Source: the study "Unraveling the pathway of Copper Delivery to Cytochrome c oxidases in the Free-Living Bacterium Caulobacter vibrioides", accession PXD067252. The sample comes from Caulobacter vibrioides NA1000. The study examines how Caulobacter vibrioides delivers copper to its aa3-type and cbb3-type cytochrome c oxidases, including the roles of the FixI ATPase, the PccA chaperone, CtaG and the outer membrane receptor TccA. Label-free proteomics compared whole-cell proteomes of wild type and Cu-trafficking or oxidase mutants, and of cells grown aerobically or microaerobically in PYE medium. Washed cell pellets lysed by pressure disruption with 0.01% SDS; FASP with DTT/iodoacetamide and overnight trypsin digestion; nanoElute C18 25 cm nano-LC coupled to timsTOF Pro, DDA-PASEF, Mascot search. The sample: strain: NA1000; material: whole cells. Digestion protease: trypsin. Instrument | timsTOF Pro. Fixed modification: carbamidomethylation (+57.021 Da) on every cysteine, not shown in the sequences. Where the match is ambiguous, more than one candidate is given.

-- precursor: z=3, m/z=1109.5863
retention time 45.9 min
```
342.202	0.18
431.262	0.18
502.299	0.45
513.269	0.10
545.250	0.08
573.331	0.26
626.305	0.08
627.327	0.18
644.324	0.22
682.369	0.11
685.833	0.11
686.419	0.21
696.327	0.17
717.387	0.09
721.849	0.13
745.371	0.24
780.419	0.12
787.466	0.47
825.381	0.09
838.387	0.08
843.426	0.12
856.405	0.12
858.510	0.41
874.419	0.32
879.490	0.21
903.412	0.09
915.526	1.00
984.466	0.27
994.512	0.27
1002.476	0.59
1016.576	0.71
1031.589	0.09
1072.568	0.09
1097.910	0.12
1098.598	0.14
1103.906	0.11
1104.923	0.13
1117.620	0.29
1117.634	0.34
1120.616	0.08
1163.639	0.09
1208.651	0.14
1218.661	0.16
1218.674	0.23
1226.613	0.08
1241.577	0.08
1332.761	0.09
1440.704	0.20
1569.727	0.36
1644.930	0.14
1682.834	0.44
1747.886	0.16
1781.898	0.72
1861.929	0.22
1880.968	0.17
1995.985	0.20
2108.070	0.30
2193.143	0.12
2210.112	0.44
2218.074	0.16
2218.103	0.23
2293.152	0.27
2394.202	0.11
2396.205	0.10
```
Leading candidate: IVESSGATEGAPAAGAAELVVDITTTGATLAANGLK (prob. 99%)
Modified residues: none
Calculated mass: 3325.7253 Da
Share of listed intensity explained: 69%
Cleavages seen: 22 of 35
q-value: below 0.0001
From protein: ATP phosphoribosyltransferase (hisG, B8H5P6)
Protein positions: 158-193
Taxon: Caulobacter vibrioides
Precursor neutral mass: 3325.737 Da
Residues the ladder does not order: I1-E3, S4-A7, G10-A11, P12-A14, G15-A17, N33-K36
Peak annotations: 915.53 (y10), 1781.90 (b20), 1016.58 (y11), 1002.48 (b11), 787.47 (y8), 502.30 (y5), 2210.11 (b24), 1682.83 (b19), 858.51 (y9), 1569.73 (b18), 874.42 (b9), 1117.62 (y12), 2293.15 (b25-H2O), 984.47 (b11-H2O), 573.33 (y6), 745.37 (b8), 1218.67 (y13), 644.32 (b7), 879.49 (y18(2+)), 686.42 (y7), 1440.70 (b17), 1995.99 (b22), 342.20 (b3), 431.26 (y4), 1880.97 (b21), 1218.66 (y27-NH3(2+)), 1644.93 (y17), 856.41 (b9-H2O), 2394.20 (b26-H2O), 1103.91 (parent-NH3(3+)), 1241.58 (b14), 626.31 (b7-H2O)